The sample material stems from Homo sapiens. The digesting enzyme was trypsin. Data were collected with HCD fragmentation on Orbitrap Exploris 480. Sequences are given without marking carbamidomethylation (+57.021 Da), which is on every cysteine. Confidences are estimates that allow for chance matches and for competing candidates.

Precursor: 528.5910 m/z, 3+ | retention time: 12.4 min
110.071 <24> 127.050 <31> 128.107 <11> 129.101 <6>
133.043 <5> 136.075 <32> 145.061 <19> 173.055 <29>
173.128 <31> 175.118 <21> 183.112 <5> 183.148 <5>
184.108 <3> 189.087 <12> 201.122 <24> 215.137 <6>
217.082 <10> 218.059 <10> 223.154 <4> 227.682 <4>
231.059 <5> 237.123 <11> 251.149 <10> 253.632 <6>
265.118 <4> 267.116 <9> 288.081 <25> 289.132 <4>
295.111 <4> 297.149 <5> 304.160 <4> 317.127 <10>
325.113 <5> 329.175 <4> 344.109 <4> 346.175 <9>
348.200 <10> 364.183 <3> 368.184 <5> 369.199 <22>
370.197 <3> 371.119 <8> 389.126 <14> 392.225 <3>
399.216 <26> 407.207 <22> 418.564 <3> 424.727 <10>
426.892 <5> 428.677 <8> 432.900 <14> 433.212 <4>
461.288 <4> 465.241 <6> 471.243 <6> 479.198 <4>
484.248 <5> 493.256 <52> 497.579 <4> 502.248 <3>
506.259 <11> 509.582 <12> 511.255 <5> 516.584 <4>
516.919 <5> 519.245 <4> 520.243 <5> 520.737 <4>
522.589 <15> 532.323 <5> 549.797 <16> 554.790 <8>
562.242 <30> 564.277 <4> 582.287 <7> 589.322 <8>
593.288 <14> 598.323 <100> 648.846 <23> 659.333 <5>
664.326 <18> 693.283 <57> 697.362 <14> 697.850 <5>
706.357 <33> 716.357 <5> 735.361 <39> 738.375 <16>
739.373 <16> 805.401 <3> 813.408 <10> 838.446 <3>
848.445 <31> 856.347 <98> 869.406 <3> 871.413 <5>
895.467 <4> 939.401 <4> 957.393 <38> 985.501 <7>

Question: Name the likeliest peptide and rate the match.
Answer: GDDTPLHLAASHGHR (prob. 99%)

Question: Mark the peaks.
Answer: 110.071 (imm. H), 145.061 (a2), 173.055 (b2), 175.118 (y1), 189.087 (DT-CO internal), 217.082 (DT internal), 223.154 (LH-CO internal), 231.059 (DD internal), 251.149 (LH internal), 253.632 (y4(2+)), 288.081 (b3), 297.149 (y5(2+)), 348.200 (PLH internal), 368.184 (y7(2+)), 369.199 (y3), 371.119 (b4-H2O), 389.126 (b4), 424.727 (y8(2+)), 432.900 (y12(3+)), 461.288 (PLHL internal), 471.243 (y13(3+)), 484.248 (y9-H2O(2+)), 493.256 (y9(2+)), 506.259 (y4), 509.582 (y14(3+)), 522.589 (prec-H2O(3+)), 532.323 (PLHLA internal), 549.797 (y10(2+)), 589.322 (y11-H2O(2+)), 593.288 (y5), 598.323 (y11(2+)), 648.846 (y12(2+)), 664.326 (y6), 697.362 (y13-H2O(2+)), 697.850 (y13-NH3(2+)), 706.357 (y13(2+)), 735.361 (y7), 848.445 (y8), 985.501 (y9)
Probably mixed in: VTYMEEER, 2+, precursor 528.73. Ions: 201.122 (b2), 304.160 (y2), 364.183 (b3), 562.242 (y4), 693.283 (y5), 856.347 (y6), 957.393 (y7)